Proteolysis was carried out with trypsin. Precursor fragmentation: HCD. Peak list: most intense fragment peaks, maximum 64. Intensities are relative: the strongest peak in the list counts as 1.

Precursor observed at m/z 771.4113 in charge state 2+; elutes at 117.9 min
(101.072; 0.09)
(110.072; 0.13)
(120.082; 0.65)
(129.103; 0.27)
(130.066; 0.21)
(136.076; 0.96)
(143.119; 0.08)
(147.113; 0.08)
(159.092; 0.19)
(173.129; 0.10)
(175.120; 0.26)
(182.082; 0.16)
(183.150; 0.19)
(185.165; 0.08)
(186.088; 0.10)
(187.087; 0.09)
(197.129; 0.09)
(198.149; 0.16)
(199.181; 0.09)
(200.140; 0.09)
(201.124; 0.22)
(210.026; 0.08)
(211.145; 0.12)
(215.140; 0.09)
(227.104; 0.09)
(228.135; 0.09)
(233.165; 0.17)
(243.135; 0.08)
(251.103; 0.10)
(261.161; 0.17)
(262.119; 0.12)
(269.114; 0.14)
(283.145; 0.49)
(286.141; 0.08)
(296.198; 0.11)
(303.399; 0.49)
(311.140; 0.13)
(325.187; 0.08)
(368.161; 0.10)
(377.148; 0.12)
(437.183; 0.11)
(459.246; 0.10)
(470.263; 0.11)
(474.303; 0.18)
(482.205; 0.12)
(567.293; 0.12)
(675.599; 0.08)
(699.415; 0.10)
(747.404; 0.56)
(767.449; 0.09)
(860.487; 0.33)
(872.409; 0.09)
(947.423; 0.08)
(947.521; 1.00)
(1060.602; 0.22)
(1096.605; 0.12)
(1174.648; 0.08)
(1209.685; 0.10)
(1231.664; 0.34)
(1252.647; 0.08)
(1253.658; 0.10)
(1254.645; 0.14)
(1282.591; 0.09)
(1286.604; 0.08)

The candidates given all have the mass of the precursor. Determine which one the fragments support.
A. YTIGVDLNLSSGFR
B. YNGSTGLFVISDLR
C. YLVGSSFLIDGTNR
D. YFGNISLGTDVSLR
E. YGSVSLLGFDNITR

The answer is D.

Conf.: 0.90
Fragment annotation:
immonium F: 120.082
immonium Y: 136.076
int. IS-CO: 173.129
y1: 175.120
int. NI-CO: 200.140
int. IS: 201.124
int. NI: 228.135
a2: 283.145
b2: 311.140
b3: 368.161
y4: 474.303
b4: 482.205
y7: 747.404
y8: 860.487
y9: 947.521
y10: 1060.602
y11: 1174.648
y12: 1231.664